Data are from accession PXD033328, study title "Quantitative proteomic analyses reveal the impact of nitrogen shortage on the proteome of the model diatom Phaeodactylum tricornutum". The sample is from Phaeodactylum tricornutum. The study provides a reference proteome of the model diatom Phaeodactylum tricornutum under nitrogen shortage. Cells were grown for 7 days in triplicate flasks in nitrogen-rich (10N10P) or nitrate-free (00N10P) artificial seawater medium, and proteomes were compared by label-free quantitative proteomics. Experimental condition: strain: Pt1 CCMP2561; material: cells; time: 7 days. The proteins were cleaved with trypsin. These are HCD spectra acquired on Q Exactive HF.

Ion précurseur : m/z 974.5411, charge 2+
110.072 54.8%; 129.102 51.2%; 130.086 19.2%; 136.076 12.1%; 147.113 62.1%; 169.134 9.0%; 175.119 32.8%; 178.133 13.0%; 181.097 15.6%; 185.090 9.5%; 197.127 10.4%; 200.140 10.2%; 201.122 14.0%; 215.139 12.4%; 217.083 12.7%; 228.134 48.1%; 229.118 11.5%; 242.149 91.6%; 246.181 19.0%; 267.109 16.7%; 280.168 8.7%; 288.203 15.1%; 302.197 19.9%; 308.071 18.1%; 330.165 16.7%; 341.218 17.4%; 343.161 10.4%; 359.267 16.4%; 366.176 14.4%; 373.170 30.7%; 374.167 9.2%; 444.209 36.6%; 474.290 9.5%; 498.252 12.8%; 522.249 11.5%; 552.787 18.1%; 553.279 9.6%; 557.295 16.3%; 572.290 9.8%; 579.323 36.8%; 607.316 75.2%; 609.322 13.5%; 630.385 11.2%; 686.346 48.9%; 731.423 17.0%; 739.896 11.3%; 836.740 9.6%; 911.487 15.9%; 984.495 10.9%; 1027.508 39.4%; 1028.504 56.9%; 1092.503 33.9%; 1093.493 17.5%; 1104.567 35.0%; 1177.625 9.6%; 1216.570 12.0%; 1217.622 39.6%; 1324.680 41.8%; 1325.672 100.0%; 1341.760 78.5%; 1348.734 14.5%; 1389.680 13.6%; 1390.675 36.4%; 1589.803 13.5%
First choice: LQVEHPVTEAITGVDLVK [very strong, 99%]
Molecular formula: C87H146N22O28 | Share of listed intensity explained: 44% | Cleavages seen: 10 of 17 | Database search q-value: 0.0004 | Neutral mass: 1947.068 Da | Order taken from the database: L1-Q2, E4-H5, P6-A10, G13-V14
Fragment matches:
110.072 54.8% (imm H); 129.102 51.2% (y1-H2O); 130.086 19.2% (y1-NH3); 136.076 12.1% (unassigned); 147.113 62.1% (y1); 169.134 9.0% (unassigned); 175.119 32.8% (unassigned); 178.133 13.0% (unassigned); 181.097 15.6% (unassigned); 185.090 9.5% (unassigned); 197.127 10.4% (unassigned); 200.140 10.2% (unassigned); 201.122 14.0% (unassigned); 215.139 12.4% (unassigned); 217.083 12.7% (unassigned); 228.134 48.1% (unassigned); 229.118 11.5% (unassigned); 242.149 91.6% (b2); 246.181 19.0% (y2); 267.109 16.7% (unassigned); 280.168 8.7% (unassigned); 288.203 15.1% (unassigned); 302.197 19.9% (unassigned); 308.071 18.1% (unassigned); 330.165 16.7% (internal-VTE); 341.218 17.4% (b3); 343.161 10.4% (unassigned); 359.267 16.4% (y3); 366.176 14.4% (internal-VEH); 373.170 30.7% (internal-TGVD); 374.167 9.2% (unassigned); 444.209 36.6% (unassigned); 474.290 9.5% (y4); 498.252 12.8% (internal-PVTEA); 522.249 11.5% (unassigned); 552.787 18.1% (b10^2+); 553.279 9.6% (unassigned); 557.295 16.3% (unassigned); 572.290 9.8% (unassigned); 579.323 36.8% (a5); 607.316 75.2% (b5); 609.322 13.5% (b11^2+); 630.385 11.2% (y6); 686.346 48.9% (unassigned); 731.423 17.0% (y7); 739.896 11.3% (unassigned); 836.740 9.6% (unassigned); 911.487 15.9% (unassigned); 984.495 10.9% (unassigned); 1027.508 39.4% (unassigned); 1028.504 56.9% (unassigned); 1092.503 33.9% (unassigned); 1093.493 17.5% (unassigned); 1104.567 35.0% (b10); 1177.625 9.6% (unassigned); 1216.570 12.0% (unassigned); 1217.622 39.6% (unassigned); 1324.680 41.8% (unassigned); 1325.672 100.0% (unassigned); 1341.760 78.5% (y13); 1348.734 14.5% (unassigned); 1389.680 13.6% (unassigned); 1390.675 36.4% (unassigned); 1589.803 13.5% (b15)